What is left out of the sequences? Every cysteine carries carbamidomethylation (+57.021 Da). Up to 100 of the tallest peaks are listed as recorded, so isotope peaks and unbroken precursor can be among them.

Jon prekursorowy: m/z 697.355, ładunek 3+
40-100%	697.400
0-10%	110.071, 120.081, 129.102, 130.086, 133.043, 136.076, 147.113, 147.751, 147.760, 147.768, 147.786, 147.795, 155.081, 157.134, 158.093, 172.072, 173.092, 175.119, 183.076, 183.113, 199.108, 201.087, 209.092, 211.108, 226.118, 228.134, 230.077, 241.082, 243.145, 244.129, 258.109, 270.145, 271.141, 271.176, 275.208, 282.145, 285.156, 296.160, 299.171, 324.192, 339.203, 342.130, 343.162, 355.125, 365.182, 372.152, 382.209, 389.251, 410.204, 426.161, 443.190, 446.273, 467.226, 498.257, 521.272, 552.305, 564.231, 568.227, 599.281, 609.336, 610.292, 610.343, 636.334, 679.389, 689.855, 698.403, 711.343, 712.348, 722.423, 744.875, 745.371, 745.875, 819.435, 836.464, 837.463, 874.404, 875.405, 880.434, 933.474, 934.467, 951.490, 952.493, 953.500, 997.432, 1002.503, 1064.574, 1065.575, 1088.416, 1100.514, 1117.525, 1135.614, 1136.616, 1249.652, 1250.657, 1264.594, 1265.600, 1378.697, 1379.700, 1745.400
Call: EALNGVQENAIN[Deamidated]NLYGNKK
Assignment confidence: 98%
Alternative assignments: none found
Modifications: deamidation on N12
Monoisotopic mass: 2089.0440 Da
Explained intensity: 30%
Bonds covered: 13 of 18
Observed mass: 2089.043 Da
Fragment assignments:
| m/z | ion |
|---|---|
| 951.49 | y8+ |
| 129.10 | y1-H2O+ |
| 410.20 | b4-H2O+ |
| 1064.57 | y9+ |
| 952.49 | y8+ isotope |
| 836.46 | y7+ |
| 201.09 | b2+ |
| 609.34 | y5+ |
| 173.09 | a2+ |
| 446.27 | y4+ |
| 1135.61 | y10+ |
| 147.11 | y1+ |
| 136.08 | imm Y |
| 467.23 | b5-H2O+ |
| 183.08 | b2-H2O+ |
| 1249.65 | y11+ |
| 1378.70 | y12+ |
| 934.47 | y8-NH3+ |
| 1065.58 | y9+ isotope |
| 172.07 | NG internal |
| 722.42 | y6+ |
| 228.13 | LN internal |
| 837.46 | y7+ isotope |
| 258.11 | QE internal |
| 745.37 | y13-NH3++ |
| 343.16 | IN[Deamidated]N internal |
| 1136.62 | y10+ isotope |
| 130.09 | y1-NH3+ |
| 299.17 | ALN internal |
| 271.14 | NGV internal |
| 285.16 | LNG internal |
| 230.08 | N[Deamidated]N internal |
| 1379.70 | y12+ isotope |
| 610.34 | y5+ isotope |
| 275.21 | y2+ |
| 443.19 | QENA internal |
| 953.50 | y8+ 2nd isotope |
| 744.88 | y13-H2O++ |
| 389.25 | y3+ |
| 745.88 | y13-NH3++ isotope |
| 1250.66 | y11+ isotope |
| 819.44 | y7-NH3+ |
| 372.15 | QEN internal |
| 689.86 | y12++ |
| 296.16 | b3-H2O+ |
| 243.15 | NK internal |
| 880.43 | y16-NH3++ |

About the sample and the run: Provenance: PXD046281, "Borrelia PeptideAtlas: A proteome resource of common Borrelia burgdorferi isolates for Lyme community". The sample material stems from Borreliella burgdorferi. Conditions of this sample: run type: fraction series; strain: B31-5A4; extract: total proteome, high pH reversed-phase fractionation; fraction: fraction 11.